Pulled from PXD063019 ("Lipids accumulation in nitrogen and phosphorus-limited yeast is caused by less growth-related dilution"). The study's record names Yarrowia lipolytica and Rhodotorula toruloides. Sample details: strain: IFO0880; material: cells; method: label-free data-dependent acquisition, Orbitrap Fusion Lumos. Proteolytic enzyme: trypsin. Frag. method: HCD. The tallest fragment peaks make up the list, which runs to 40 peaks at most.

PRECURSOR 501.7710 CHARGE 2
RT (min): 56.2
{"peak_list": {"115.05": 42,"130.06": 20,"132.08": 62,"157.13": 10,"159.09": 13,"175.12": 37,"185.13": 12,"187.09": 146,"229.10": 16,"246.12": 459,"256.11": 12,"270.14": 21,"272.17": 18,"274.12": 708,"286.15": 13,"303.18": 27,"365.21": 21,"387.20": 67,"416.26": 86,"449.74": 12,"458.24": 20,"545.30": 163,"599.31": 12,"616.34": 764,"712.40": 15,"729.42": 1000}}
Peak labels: y1 (175.12); y2 (303.18); y3 (416.26); y4 (545.30); y5 (616.34); y6 (729.42); y6++ (365.21); b2 (274.12); b3 (387.20); y2-NH3 (286.15); y5-NH3 (599.31); y6-NH3 (712.40); y7-NH3++ (449.74); b2-H2O (256.11); a2 (246.12); internal IA-CO (157.13); internal IA (185.13); imm. W (159.09)
Likeliest peptide: SWIAELQR (prob. 0.99)
Mods: none
Monoisotopic mass: 1001.5294 Da
Mass error: -2.0 ppm
Bonds covered: 6 of 7
Measured neutral mass: 1001.527 Da